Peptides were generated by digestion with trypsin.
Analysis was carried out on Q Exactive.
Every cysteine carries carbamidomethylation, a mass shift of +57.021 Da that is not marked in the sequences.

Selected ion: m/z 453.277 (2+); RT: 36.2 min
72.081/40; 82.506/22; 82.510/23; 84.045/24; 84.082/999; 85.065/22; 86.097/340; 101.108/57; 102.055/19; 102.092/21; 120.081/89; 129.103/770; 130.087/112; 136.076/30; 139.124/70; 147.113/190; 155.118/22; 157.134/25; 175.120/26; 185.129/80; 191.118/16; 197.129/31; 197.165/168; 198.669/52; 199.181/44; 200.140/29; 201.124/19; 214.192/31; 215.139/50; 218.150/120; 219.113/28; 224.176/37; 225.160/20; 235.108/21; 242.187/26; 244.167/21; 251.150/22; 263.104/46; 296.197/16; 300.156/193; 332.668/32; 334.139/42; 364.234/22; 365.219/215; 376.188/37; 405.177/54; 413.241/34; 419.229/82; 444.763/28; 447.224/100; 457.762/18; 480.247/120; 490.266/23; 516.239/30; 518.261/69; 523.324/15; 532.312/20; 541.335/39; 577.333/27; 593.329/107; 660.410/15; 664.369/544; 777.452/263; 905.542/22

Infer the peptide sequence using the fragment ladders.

For the precursor at m/z 453.277 in charge state 2+, the neutral mass is 904.539 Da.

y ions read from the C-terminal end; the starting point is water plus a proton (19.018):
y1 147.113: +128.095 = K
y2 218.150: +71.037 = A
y3 365.219: +147.069 = F
y4 480.247: +115.028 = D
y5 593.329: +113.082 = L/I
y6 664.369: +71.040 = A
y7 777.452: +113.083 = L/I
Last y -> MH+ (whole peptide): 128.09 = K

b ladder as read from the N-terminus, with a proton (1.007) as the base:
b2 242.187: +241.180 = a gap that fits K + L/I (order open)
b ion 541.335: +299.148 = a gap that fits L/I + W (order open)
From the final b ion to the full peptide (MH+, water subtracted): 346.20 = an unresolved gap

It matches KIALDFAK, which is 904.538 Da by calculation. Note that the steps do not separate L from I.

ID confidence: 0.99
Matched peaks:
- 147.113: y1
- 218.150: y2
- 365.219: y3
- 480.247: y4
- 593.329: y5
- 664.369: y6
- 777.452: y7
- 242.187: b2
- 541.335: b5
- 129.103: y1-H2O
- 130.087: y1-NH3
- 200.140: y2-H2O
- 201.124: y2-NH3
- 224.176: b2-H2O
- 225.160: b2-NH3
- 296.197: b3-NH3
- 523.324: b5-H2O
- 101.108: a1
- 214.192: a2
- 444.763: p-NH3++
- 905.542: p
- 157.134: int IA-CO
- 185.129: int IA
- 191.118: int FA-CO
- 219.113: int FA
- 235.108: int DF-CO
- 263.104: int DF
- 300.156: int ALD
- 334.139: int DFA
- 376.188: int LDF
- 413.241: int IALD
- 447.224: int ALDF
- 84.082: immonium K-NH3
- 86.097: immonium L/I
- 120.081: immonium F